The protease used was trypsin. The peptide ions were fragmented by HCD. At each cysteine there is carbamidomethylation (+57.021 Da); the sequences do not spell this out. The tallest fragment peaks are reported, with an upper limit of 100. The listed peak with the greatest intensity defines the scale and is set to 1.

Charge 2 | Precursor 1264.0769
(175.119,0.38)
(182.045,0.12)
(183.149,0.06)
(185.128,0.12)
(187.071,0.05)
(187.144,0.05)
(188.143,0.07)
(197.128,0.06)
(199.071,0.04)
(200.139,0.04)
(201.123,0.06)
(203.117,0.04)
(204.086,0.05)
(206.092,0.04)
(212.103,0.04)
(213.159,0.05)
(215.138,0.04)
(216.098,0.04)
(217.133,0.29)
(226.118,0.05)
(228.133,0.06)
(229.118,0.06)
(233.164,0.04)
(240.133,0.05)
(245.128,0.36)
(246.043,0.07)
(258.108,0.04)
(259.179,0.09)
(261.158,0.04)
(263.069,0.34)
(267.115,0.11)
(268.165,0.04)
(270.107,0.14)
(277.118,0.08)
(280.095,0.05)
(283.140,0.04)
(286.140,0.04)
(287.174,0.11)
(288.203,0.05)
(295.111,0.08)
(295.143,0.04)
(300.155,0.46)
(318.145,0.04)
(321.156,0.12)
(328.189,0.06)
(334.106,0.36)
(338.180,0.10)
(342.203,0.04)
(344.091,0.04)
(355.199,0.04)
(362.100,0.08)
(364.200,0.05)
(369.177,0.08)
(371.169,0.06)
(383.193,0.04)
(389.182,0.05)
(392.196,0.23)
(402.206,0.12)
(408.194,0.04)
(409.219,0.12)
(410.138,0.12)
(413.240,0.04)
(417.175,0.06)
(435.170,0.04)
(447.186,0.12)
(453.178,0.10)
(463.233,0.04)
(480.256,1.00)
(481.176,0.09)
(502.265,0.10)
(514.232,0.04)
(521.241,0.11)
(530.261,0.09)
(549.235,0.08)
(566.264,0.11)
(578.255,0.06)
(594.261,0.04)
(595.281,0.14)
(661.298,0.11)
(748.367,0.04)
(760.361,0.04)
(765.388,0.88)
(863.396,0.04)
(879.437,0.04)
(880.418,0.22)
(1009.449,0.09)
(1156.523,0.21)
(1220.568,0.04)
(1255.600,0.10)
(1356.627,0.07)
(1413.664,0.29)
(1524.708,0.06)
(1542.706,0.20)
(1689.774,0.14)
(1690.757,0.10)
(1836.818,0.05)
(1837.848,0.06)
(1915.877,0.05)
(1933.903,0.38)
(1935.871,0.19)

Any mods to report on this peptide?
Yes, record oxidation on M4 and deamidation on N15.

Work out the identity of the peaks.
y1 +R: 175.119
y2 +Y: 338.180
y3 +A: 409.219
y4 +A: 480.256
y5 +D: 595.281
y7 +GI: 765.388
y8 +N[Deamidated]: 880.418
y9 +E: 1009.449
y10 +F: 1156.523
y11 +V: 1255.600
y12 +T: 1356.627
y13 +G: 1413.664
y14 +E: 1542.706
y15 +F: 1689.774
y16 +F: 1836.818
y17 +P: 1933.903
b2 +IA: 185.128
b3 +D: 300.155
b4 +M[Oxidation]: 447.186
b5 +F: 594.261
y2-17: 321.156
y3-17: 392.196
y4-17: 463.233
y5-17: 578.255
y7-17: 748.367
y8-17: 863.396
y14-18: 1524.708
b4-64: 383.193
b5-64: 530.261
a5: 566.264
internal-AD: 187.071
internal-TV: 201.123
internal-FP-28: 217.133
internal-ID: 229.118
internal-FP: 245.128
internal-DAA: 258.108
internal-DM[Oxidation]: 263.069
internal-M[Oxidation]F-28: 267.115
internal-FE: 277.118
internal-N[Deamidated]GI: 286.140
internal-M[Oxidation]F: 295.111
internal-FF: 295.143
internal-ADM[Oxidation]: 334.106
internal-DM[Oxidation]F: 410.138
internal-ADM[Oxidation]F: 481.176
internal-PFFE: 521.241

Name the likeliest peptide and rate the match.
IADM[Oxidation]FPFFEGTVFEN[Deamidated]GIDAAYR
Match confidence: near certain, 99%